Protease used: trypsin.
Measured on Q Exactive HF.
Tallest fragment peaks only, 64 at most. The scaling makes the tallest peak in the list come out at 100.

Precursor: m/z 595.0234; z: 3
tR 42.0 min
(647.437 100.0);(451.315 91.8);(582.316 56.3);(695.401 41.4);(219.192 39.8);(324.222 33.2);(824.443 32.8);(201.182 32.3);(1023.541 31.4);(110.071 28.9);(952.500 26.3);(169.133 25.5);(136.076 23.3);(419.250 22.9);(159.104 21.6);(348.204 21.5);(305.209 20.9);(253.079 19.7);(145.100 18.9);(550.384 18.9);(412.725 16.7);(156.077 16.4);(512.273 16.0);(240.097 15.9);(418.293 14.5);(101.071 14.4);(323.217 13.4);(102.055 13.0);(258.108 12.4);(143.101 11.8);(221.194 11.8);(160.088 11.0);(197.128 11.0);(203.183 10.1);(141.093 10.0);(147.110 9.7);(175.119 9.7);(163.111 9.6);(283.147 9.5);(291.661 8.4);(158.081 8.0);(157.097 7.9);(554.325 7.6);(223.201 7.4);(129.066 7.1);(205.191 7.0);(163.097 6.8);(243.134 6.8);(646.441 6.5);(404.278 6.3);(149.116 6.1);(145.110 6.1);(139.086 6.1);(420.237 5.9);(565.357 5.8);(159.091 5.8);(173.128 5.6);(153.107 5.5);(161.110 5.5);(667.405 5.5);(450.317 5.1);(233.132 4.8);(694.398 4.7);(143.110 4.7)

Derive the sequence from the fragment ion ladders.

The 3+ precursor at m/z 595.0234 corresponds to a neutral mass of 1782.048 Da.

The y ladder begins at 19.018 (water plus a proton) and is read from the C-terminus:
y1 451.315: +432.297 = K(+304.21)
y2 550.384: +99.069 = V
y3 647.437: +97.053 = P
From the final y ion to the whole peptide (MH+): 1135.62 = residues not identified by this step

Starting from a proton (1.007), the b series reads from the N-terminus:
b1 419.250: +418.243 = N with the terminal +304.21
b2 582.316: +163.066 = Y
b3 695.401: +113.085 = L/I
b4 824.443: +129.042 = E
b5 952.500: +128.057 = Q
b6 1023.541: +71.041 = A

Between the cleavages of b 1023.541 and y 647.437, by the precursor mass: 113.08 = L/I

The matched peptide reads [iTRAQ8plex]-NYLEQALPVK[iTRAQ8plex] and has a calculated mass of 1782.050 Da. These steps cannot tell L from I.

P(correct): 99%
Matched peaks: Imm-Q (101.07); Imm-E (102.06); Imm-Y (136.08); internal PV-CO (169.13); internal PV (197.13); internal EQ-H2O (240.10); internal LE (243.13); internal EQ (258.11); tag ion (305.21); y3++ (324.22); b1 (419.25); y1 (451.32); y2 (550.38); a2 (554.33); b2 (582.32); y3 (647.44); a3 (667.41); b3 (695.40); b4 (824.44); b5 (952.50); b6 (1023.54)